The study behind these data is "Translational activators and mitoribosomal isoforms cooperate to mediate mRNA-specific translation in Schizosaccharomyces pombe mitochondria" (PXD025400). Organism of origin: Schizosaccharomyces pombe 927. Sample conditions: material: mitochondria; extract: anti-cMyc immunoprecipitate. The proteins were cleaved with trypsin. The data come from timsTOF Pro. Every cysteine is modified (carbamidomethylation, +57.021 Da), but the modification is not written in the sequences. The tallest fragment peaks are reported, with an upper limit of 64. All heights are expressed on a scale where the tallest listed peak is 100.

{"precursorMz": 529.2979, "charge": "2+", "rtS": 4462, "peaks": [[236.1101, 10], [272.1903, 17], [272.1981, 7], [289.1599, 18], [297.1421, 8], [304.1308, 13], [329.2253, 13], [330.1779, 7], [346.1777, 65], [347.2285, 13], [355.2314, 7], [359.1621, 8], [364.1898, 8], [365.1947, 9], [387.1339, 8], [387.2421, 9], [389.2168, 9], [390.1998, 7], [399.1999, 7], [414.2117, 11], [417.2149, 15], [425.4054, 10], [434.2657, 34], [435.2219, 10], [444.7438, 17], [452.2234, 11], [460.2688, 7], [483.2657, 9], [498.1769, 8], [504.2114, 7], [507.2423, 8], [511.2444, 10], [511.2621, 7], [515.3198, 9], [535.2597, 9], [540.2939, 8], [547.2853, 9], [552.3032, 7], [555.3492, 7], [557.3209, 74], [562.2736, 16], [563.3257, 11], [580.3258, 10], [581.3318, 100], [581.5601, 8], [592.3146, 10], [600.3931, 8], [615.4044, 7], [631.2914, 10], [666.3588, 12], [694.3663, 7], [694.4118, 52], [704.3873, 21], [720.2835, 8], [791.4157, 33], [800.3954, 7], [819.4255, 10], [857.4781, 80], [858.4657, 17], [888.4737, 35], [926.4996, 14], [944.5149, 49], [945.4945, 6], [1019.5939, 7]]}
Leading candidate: LSYLFSSLK (high, 99%)
PTMs: none
Matched intensity: 40%
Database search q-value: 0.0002
Taxon: Schizosaccharomyces pombe
Identified fragments:
347.2285  y3
434.2657  y4
581.3318  y5
694.4118  y6
857.4781  y7
944.5149  y8
364.1898  b3
563.3257  y5-H2O
926.4996  y8-H2O
346.1777  b3-H2O